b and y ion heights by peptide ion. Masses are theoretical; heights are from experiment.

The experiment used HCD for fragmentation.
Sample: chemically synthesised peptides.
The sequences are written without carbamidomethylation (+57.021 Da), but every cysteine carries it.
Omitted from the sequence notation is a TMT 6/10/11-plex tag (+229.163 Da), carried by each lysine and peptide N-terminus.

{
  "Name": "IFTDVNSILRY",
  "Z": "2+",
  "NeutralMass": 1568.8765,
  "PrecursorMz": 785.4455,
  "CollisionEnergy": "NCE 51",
  "data": [[182.081, 2, "y1+"], [338.182, 8, "y2+"], [343.254, 53, "b1+"], [451.266, 4, "y3+"], [490.323, 25, "b2+"], [591.370, 11, "b3+"], [651.382, 2, "y5+"], [706.397, 100, "b4+"], [765.425, 1, "y6+"], [805.466, 13, "b5+"], [864.494, 5, "y7+"], [919.509, 9, "b6+"], [1006.541, 2, "b7+"]]
}

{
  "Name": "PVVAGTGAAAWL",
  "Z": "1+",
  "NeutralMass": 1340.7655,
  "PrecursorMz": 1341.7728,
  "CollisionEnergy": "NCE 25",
  "data": [[426.291, 20, "b2+"], [525.360, 37, "b3+"], [596.397, 42, "b4+"], [653.418, 15, "b5+"], [746.383, 2, "y8+"], [754.466, 25, "b6+"], [811.488, 13, "b7+"], [817.420, 3, "y9+"], [882.525, 43, "b8+"], [916.489, 2, "y10+"], [953.562, 66, "b9+"], [1024.599, 100, "b10+"], [1210.678, 60, "b11+"]]
}

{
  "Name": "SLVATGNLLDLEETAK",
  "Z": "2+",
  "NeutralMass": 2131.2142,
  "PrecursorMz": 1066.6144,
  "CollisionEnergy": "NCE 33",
  "data": [[317.202, 46, "b1+"], [376.276, 52, "y1+"], [430.286, 83, "b2+"], [447.313, 31, "y2+"], [529.355, 100, "b3+"], [548.361, 39, "y3+"], [600.392, 63, "b4+"], [677.403, 31, "y4+"], [701.440, 31, "b5+"], [758.461, 13, "b6+"], [806.446, 25, "y5+"], [872.504, 35, "b7+"], [919.530, 52, "y6+"], [985.588, 24, "b8+"], [1034.557, 30, "y7+"], [1098.672, 13, "b9+"], [1147.641, 22, "y8+"], [1213.699, 35, "b10+"], [1260.725, 9, "y9+"], [1326.783, 5, "b11+"], [1374.768, 5, "y10+"], [1431.789, 17, "y11+"], [1455.826, 6, "b12+"], [1532.837, 16, "y12+"], [1584.868, 4, "b13+"], [1603.874, 21, "y13+"], [1685.916, 3, "b14+"], [1702.943, 7, "y14+"], [1816.026, 1, "y15+"]]
}

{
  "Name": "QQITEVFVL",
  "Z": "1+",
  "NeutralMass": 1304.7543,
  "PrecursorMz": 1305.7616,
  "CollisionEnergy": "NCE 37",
  "data": [[231.170, 2, "y2+"], [358.229, 65, "b1+"], [486.287, 100, "b2+"], [599.371, 43, "b3+"], [700.419, 37, "b4+"], [829.462, 80, "b5+"], [928.530, 31, "b6+"], [1075.599, 10, "b7+"], [1174.667, 2, "b8+"]]
}

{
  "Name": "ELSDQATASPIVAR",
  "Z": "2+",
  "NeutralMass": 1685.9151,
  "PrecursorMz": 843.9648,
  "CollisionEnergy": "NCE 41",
  "data": [[175.119, 73, "y1+"], [246.156, 14, "y2+"], [345.224, 10, "y3+"], [359.213, 100, "b1+"], [458.309, 2, "y4+"], [472.297, 32, "b2+"], [555.361, 23, "y5+"], [559.329, 19, "b3+"], [642.393, 10, "y6+"], [674.356, 68, "b4+"], [713.430, 10, "y7+"], [802.414, 33, "b5+"], [814.478, 9, "y8+"], [873.452, 24, "b6+"], [885.515, 10, "y9+"], [974.499, 11, "b7+"], [1013.574, 33, "y10+"], [1045.536, 7, "b8+"], [1128.601, 5, "y11+"], [1132.568, 8, "b9+"], [1215.633, 8, "y12+"], [1328.717, 8, "y13+"], [1512.811, 3, "b13+"]]
}

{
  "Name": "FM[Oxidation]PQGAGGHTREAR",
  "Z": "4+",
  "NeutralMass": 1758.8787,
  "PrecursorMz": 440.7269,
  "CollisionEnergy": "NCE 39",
  "data": [[175.119, 17, "y1+"], [246.156, 28, "y2+"], [295.155, 1, "y8+++"], [316.677, 1, "y5++"], [375.199, 5, "y3+"], [377.239, 100, "b1+"], [385.207, 3, "y6++"], [413.718, 3, "y7++"], [442.228, 14, "y8++"], [477.747, 9, "y9++"], [506.258, 66, "y10++"], [524.274, 59, "b2+"], [570.287, 9, "y11++"], [618.813, 7, "y12++"]]
}

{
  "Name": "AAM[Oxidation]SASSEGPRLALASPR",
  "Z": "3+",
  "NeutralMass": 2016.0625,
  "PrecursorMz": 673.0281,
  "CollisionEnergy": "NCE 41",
  "data": [[175.119, 31, "y1+"], [272.172, 20, "y2+"], [301.207, 36, "b1+"], [359.204, 12, "y3+"], [372.244, 24, "b2+"], [430.241, 16, "y4+"], [490.804, 7, "y9++"], [519.314, 100, "y10++"], [543.325, 20, "y5+"], [583.836, 8, "y11++"], [606.312, 6, "b4+"], [614.362, 34, "y6+"], [627.352, 10, "y12++"], [670.868, 5, "y13++"], [677.349, 4, "b5+"], [706.386, 41, "y14++"], [727.446, 22, "y7+"], [737.880, 3, "b13++"], [749.902, 20, "y15++"], [764.381, 2, "b6+"], [794.422, 2, "b14++"], [873.456, 2, "b16++"], [980.456, 2, "b8+"]]
}

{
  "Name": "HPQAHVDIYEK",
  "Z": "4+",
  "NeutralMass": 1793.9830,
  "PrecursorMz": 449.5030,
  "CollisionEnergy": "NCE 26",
  "data": [[184.118, 1, "b1++"], [334.694, 6, "y3++"], [338.849, 31, "b7+++"], [376.276, 33, "y1+"], [376.543, 5, "b8+++"], [400.722, 13, "b5++"], [448.750, 9, "y5++"], [450.256, 12, "b6++"], [476.928, 1, "y10+++"], [505.318, 47, "y2+"], [507.770, 100, "b7++"], [564.312, 40, "b8++"], [592.340, 1, "b3+"], [645.843, 5, "b9++"], [663.378, 3, "b4+"], [668.382, 19, "y3+"], [781.466, 2, "y4+"]]
}

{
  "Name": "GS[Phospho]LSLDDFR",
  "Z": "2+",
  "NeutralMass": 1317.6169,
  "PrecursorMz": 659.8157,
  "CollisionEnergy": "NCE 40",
  "data": [[175.119, 19, "y1+"], [287.192, 8, "b1+"], [322.187, 100, "y2+"], [437.214, 12, "y3+"], [454.190, 2, "b2+"], [665.325, 2, "y5+"], [752.357, 2, "y6+"], [865.441, 3, "y7+"], [997.444, 2, "b7+"]]
}

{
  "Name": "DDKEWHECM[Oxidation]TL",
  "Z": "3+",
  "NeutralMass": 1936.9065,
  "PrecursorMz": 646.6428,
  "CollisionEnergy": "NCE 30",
  "data": [[132.102, 6, "y1+"], [233.150, 19, "y2+"], [345.197, 13, "b1+"], [380.185, 7, "y3+"], [409.245, 3, "b3++"], [460.224, 14, "b2+"], [473.766, 50, "b4++"], [540.216, 10, "y4+"], [566.806, 44, "b5++"], [635.335, 100, "b6++"], [669.258, 1, "y5+"], [699.856, 93, "b7++"], [739.852, 3, "y9++"], [779.872, 33, "b8++"], [806.317, 4, "y6+"], [853.389, 9, "b9++"], [946.525, 3, "b4+"], [1132.604, 3, "b5+"]]
}

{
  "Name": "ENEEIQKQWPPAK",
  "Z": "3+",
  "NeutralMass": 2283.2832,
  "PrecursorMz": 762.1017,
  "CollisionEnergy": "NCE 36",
  "data": [[272.686, 3, "y3++"], [321.213, 9, "y4++"], [359.213, 8, "b1+"], [376.276, 34, "y1+"], [447.313, 5, "y2+"], [473.256, 3, "b2+"], [544.366, 31, "y3+"], [602.298, 6, "b3+"], [641.418, 100, "y4+"], [656.911, 3, "y7++"], [665.374, 23, "b7++"], [720.940, 5, "y8++"], [729.404, 58, "b8++"], [731.341, 14, "b4+"], [777.482, 3, "y9++"], [822.443, 30, "b9++"], [827.498, 12, "y5+"], [842.003, 2, "y10++"], [844.425, 9, "b5+"], [870.970, 3, "b10++"], [906.525, 2, "y11++"], [955.015, 5, "b12++"], [963.546, 6, "y12++"], [972.484, 9, "b6+"], [1329.741, 2, "b7+"], [1457.800, 5, "b8+"], [1643.879, 2, "b9+"]]
}